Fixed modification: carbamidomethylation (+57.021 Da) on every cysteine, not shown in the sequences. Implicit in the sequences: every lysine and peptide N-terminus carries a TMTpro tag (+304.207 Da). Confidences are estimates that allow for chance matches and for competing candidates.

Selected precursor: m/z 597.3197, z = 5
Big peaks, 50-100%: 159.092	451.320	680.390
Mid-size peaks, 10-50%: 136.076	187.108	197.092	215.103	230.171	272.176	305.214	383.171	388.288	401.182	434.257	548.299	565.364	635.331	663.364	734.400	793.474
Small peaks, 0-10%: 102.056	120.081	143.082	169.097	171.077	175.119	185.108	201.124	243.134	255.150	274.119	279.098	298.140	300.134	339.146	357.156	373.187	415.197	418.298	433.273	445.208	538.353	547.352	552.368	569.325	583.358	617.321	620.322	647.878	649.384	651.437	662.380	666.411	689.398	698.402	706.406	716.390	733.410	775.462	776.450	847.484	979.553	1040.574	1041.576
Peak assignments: y1 +K 451.32 | y2 +T 552.37 | y3 +N 666.41 | b2 +GA 433.27 | b3 +D 548.30 | b4 +S 635.33 | b5 +V 734.40 | b6 +L 847.48 | y3-17 649.38 | b4-18 617.32 | b5-18 716.39 | a5 706.41 | imm(E) 102.06 | imm(Y) 136.08 | tag ion 305.21
Best candidate: GADSVLEVNKADYDACNTK
ID confidence: strong, 90%
Modified residues: only the fixed ones | Precursor error: +1.2 ppm | Share of listed intensity explained: 23% | Bonds covered: 8 of 18 | Stretches of unproven order: G1-A2, E7-C16

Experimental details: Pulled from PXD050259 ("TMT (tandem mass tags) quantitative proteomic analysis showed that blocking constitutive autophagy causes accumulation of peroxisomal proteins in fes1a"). The origin of the sample is Arabidopsis thaliana. Experimental condition: material: seedlings; medium: MS solid medium. Digest: trypsin. Tandem mass spectra were obtained on Q Exactive HF by means of HCD fragmentation.